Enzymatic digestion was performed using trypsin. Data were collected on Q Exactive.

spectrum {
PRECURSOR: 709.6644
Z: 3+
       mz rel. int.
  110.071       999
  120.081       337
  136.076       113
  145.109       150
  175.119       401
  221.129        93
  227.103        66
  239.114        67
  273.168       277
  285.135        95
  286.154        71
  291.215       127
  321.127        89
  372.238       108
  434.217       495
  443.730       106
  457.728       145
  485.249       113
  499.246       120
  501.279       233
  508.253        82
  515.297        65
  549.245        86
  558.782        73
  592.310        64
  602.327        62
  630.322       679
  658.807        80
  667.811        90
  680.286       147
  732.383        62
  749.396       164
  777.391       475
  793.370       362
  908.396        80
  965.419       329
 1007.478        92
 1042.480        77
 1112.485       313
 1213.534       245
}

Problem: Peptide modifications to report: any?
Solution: Yes, it bears an iTRAQ 4-plex tag on the N-terminus.

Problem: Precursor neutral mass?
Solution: 2125.971 Da. Working: subtract the proton mass 1.00728 from the m/z, then multiply by 3.

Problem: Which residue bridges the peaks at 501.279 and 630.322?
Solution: The gap equals 129.043 and corresponds to glutamate (E), which has a residue mass of 129.043.

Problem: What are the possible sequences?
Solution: (+144.10)-QVEEFHTFGDLMDMQR [very strong]

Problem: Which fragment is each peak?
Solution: 110.071 = imm. H | 120.081 = imm. F | 145.109 = tag ion | 175.119 = y1+ | 239.114 = internal HT | 273.168 = b1+ | 285.135 = internal FH | 286.154 = y2-NH3+ | 372.238 = b2+ | 434.217 = y3+ | 457.728 = b6++ | 499.246 = b7-H2O++ | 501.279 = b3+ | 508.253 = b7++ | 549.245 = y4+ | 602.327 = a4+ | 630.322 = b4+ | 658.807 = b10-H2O++ | 667.811 = b10++ | 680.286 = y5+ | 749.396 = a5+ | 777.391 = b5+ | 793.370 = y6+ | 908.396 = y7+ | 965.419 = y8+ | 1112.485 = y9+ | 1213.534 = y10+

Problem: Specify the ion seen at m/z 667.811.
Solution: m/z 667.811 is b10++: the first 10 residues (QVEEFHTFGD), charge 2+.

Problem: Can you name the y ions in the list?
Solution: y1, y3, y4, y5, y6, y7, y8, y9 and y10.

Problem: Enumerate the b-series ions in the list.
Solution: b1, b2, b3, b4, b5, b6, b7 and b10.